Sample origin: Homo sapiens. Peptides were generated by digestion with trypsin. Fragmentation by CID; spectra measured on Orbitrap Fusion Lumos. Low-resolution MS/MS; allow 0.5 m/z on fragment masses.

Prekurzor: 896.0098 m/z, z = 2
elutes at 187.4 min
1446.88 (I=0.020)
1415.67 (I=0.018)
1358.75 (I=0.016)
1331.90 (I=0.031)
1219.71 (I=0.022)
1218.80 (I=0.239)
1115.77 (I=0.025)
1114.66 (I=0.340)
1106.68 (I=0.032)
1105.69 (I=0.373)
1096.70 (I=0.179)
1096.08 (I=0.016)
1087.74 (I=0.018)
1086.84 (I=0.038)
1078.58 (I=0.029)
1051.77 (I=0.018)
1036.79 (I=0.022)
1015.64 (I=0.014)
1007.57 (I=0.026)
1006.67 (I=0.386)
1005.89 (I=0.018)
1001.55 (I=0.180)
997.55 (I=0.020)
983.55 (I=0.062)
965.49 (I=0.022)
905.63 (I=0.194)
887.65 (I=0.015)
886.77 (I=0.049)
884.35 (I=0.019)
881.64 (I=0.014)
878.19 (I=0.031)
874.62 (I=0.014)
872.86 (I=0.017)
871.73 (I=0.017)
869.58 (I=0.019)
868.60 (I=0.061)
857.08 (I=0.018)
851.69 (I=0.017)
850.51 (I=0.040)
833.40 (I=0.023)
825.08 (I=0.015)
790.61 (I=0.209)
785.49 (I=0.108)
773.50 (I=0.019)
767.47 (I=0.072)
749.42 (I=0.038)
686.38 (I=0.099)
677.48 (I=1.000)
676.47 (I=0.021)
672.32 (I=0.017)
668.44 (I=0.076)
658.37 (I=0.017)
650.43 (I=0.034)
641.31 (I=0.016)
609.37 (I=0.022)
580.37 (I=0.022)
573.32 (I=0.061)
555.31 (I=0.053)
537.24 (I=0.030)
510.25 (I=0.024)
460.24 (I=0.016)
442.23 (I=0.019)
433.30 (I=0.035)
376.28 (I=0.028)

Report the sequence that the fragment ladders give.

Precursor: m/z 896.0098; charge: 2+; neutral mass: 1790.005 Da.

y ladder as read from the C-terminus, with water plus a proton (19.018) as the base:
y1 376.28: +357.26 = K(+229.16)
y2 433.30: +57.02 = G
y3 580.37: +147.07 = F
y4 677.48: +97.11 = P
y5 790.61: +113.13 = L/I
y6 905.63: +115.02 = D
y7 1006.67: +101.04 = T
y8 1105.69: +99.02 = V
y9 1218.80: +113.11 = L/I
y10 1331.90: +113.10 = L/I
y11 1446.88: +114.98 = D
Going from the last y ion to the whole peptide (MH+): 344.13 = a gap, left open

The b ions, taken from the N-terminus, build up from a proton (1.007):
b(n) 573.32: +572.31 = a gap, left open
b(n) 686.38: +113.06 = L/I
b(n) 785.49: +99.11 = V
b(n) 1001.55: +216.06 = possibly D + T, or E + S (order not shown)
b(n) 1114.66: +113.11 = L/I
b(n) 1358.75: +244.09 = possibly D + E, or F + P, or L/I + M, or M(+15.99) + P (order not shown)
Taking water and the last b ion from MH+ leaves 414.25 = possibly G + K(+229.16) (order not shown)

What the steps support is [gap 344.13]DLLVTDLPFGK[TMT6plex]; they leave the rest open. Leu and Ile weigh the same, so both are written L.

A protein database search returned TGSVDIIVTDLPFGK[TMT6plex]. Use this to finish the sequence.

Gap 344.13 -> TGSV (344.170)
The whole peptide comes to 1790.003 Da, against 1790.005 measured.

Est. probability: 99%
Identified fragments:
- y1, 376.28
- y2, 433.30
- b6-H2O, 555.31
- b6, 573.32
- y3, 580.37
- b7-H2O, 668.44
- y4, 677.48
- b7, 686.38
- b8-H2O, 767.47
- b8, 785.49
- y5, 790.61
- b9-H2O, 868.60
- b9-H2O 13C, 869.58
- y6, 905.63
- b10-H2O, 983.55
- b10, 1001.55
- y7, 1006.67
- y7 13C, 1007.57
- b11-H2O, 1096.70
- y8, 1105.69
- y8 13C, 1106.68
- b11, 1114.66
- b11 13C, 1115.77
- y9, 1218.80
- y9 13C, 1219.71
- y10, 1331.90
- b13, 1358.75
- y11, 1446.88